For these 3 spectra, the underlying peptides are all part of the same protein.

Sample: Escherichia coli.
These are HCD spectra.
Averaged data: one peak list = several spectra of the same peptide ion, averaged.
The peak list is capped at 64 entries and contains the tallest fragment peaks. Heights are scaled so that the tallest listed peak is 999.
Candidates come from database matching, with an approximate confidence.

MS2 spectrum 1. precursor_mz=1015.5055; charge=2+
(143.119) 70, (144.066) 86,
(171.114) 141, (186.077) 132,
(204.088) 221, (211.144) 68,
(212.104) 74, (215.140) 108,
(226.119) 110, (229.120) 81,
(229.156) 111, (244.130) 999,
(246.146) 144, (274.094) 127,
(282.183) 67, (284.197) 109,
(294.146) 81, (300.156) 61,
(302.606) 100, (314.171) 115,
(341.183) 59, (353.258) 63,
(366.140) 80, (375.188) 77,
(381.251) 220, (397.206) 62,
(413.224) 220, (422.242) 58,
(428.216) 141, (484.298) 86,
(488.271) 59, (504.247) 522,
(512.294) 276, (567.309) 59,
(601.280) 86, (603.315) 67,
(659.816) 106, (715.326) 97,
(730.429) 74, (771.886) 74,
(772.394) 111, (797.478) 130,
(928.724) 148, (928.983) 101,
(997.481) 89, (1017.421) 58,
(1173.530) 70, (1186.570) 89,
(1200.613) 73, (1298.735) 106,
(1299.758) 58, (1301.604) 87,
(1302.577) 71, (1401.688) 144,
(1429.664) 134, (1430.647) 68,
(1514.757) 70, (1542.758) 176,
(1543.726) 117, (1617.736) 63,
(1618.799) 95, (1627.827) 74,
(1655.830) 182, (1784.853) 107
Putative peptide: AVIESENSAERDQLLENL
Certainty: 0.99
Peak identities: 143.119 -> a2, 171.114 -> b2, 229.120 -> y2-17, 246.146 -> y2, 284.197 -> b3, 375.188 -> y3, 413.224 -> b4, 488.271 -> y4, 715.326 -> b13^2+, 771.886 -> b14^2+, 772.394 -> b14^2+ isotope, 1186.570 -> b11, 1200.613 -> y10, 1301.604 -> b12, 1401.688 -> y12, 1429.664 -> b13, 1430.647 -> b13 isotope, 1514.757 -> a14, 1542.758 -> b14, 1617.736 -> y14, 1627.827 -> a15, 1655.830 -> b15, 1784.853 -> b16

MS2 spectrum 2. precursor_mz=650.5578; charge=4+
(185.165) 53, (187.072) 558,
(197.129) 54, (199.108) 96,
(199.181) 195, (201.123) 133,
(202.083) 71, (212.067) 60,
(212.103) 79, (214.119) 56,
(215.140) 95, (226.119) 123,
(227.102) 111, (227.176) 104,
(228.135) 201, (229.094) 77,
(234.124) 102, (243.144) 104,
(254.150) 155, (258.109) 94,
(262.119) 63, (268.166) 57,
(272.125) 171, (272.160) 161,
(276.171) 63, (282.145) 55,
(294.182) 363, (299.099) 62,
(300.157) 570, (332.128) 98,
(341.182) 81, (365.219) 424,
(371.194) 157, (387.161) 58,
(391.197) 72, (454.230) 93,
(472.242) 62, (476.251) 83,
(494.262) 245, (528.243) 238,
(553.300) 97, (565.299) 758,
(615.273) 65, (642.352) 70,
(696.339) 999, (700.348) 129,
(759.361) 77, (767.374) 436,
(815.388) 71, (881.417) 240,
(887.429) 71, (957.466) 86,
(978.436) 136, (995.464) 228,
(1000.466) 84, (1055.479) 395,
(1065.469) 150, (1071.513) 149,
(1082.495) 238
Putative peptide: DAIATVNKQEDANFSNNAMAEAFK
Certainty: 0.99
Peak identities: 187.072 -> b2, 201.123 -> int(TV), 202.083 -> int(SN), 214.119 -> int(VN), 229.094 -> int(NN), 234.124 -> int(NF-28), 243.144 -> int(NK), 258.109 -> int(QE), 262.119 -> int(NF), 272.125 -> int(AEA), 272.160 -> a3, 276.171 -> y2-18, 282.145 -> b3-18, 294.182 -> y2, 300.157 -> b3, 332.128 -> int(MAE), 365.219 -> y3, 371.194 -> b4, 387.161 -> int(SNNA), 454.230 -> b5-18, 472.242 -> b5, 476.251 -> y4-18, 494.262 -> y4, 553.300 -> b6-18, 565.299 -> y5, 696.339 -> y6, 759.361 -> b14^2+, 767.374 -> y7, 881.417 -> y8, 978.436 -> y9-17, 995.464 -> y9, 1055.479 -> y19-18^2+, 1065.469 -> y10-17, 1082.495 -> y10

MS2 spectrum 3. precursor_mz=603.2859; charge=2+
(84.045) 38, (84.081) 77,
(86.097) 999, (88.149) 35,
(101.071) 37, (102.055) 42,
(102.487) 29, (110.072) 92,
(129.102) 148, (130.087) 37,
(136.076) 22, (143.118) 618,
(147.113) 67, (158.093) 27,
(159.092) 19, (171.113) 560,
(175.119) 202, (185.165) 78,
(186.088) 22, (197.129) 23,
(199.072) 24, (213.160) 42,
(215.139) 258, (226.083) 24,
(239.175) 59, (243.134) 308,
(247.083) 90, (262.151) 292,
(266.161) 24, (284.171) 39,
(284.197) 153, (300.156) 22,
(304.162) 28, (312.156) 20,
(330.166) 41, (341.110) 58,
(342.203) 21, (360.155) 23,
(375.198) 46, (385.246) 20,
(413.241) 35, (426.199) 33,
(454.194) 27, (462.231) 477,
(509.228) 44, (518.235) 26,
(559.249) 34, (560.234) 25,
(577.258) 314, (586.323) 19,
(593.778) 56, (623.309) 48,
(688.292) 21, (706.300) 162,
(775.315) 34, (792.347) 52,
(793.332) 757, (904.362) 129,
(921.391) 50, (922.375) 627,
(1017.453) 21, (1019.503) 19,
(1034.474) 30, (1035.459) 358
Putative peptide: AVIESEN(deam)SAER
Certainty: 0.99
Peak identities: 84.045 -> imm(E-18), 86.097 -> imm(L/I), 102.055 -> imm(E), 143.118 -> a2, 158.093 -> y1-17, 171.113 -> b2, 175.119 -> y1, 185.165 -> int(VI-28), 213.160 -> int(VI), 215.139 -> int(IE-28), 243.134 -> int(IE), 284.197 -> b3, 304.162 -> y2, 312.156 -> int(IES-18), 330.166 -> int(IES), 342.203 -> int(VIE), 375.198 -> y3, 385.246 -> a4, 413.241 -> b4, 462.231 -> y4, 509.228 -> y9-18^2+, 518.235 -> y9^2+, 559.249 -> y5-18, 560.234 -> y5-17, 577.258 -> y5, 688.292 -> y6-18, 706.300 -> y6, 775.315 -> y7-18, 793.332 -> y7, 904.362 -> y8-18, 922.375 -> y8, 1017.453 -> y9-18, 1035.459 -> y9

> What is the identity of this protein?
Small ribosomal subunit protein bS1 (rpsA, P0AG67).

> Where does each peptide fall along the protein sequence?
AVIESENSAER (172-182), AVIESENSAERDQLLENL (172-189), DAIATVNKQEDANFSNNAMAEAFK (529-552).

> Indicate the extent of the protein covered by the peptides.
42 out of 557 residues (8%).